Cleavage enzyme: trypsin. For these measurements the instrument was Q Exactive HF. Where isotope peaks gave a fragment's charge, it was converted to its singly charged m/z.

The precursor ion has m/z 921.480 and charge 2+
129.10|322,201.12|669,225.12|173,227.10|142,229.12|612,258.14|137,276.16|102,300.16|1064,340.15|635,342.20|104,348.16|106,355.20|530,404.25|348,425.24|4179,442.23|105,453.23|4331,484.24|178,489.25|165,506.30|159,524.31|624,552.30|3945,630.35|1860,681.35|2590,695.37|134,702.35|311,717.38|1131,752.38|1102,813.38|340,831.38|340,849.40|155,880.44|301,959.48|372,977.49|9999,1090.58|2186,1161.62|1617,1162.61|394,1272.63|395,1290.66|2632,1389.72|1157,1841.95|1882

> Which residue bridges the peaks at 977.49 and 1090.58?
A gap of 113.09 fits leucine or isoleucine (L/I), residue mass 113.08.

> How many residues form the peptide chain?
Length: 16 residues.

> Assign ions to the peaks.
129.10 = y1-H2O, 201.12 = int LD-CO, 225.12 = b2, 227.10 = int PE, 229.12 = int LD, 258.14 = y2-H2O, 276.16 = y2, 300.16 = int VEA, 340.15 = b3, 342.20 = int LDI, 348.16 = int PYS, 355.20 = int PEK, 404.25 = y3, 425.24 = a4, 442.23 = int SPEK, 453.23 = b4, 484.24 = int PEKE, 489.25 = y8++, 524.31 = a5, 552.30 = b5, 630.35 = y5, 681.35 = b6, 702.35 = int PYSPEK, 717.38 = y6, 752.38 = b7, 880.44 = y7, 959.48 = y8-H2O, 977.49 = y8, 1090.58 = y9, 1161.62 = y10, 1290.66 = y11, 1389.72 = y12, 1841.95 = precursor

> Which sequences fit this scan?
[Gln->pyro-Glu]-QLDIVEALPYSPEKEK
Confidence: 0.99

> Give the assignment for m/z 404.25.
m/z 404.25, ion y3, the last 3 residues (KEK), charge 1+.

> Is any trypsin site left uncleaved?
After K14; 1 in total.

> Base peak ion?
The m/z 977.49 peak is y8, meaning the last 8 residues (PYSPEKEK), charge 1+.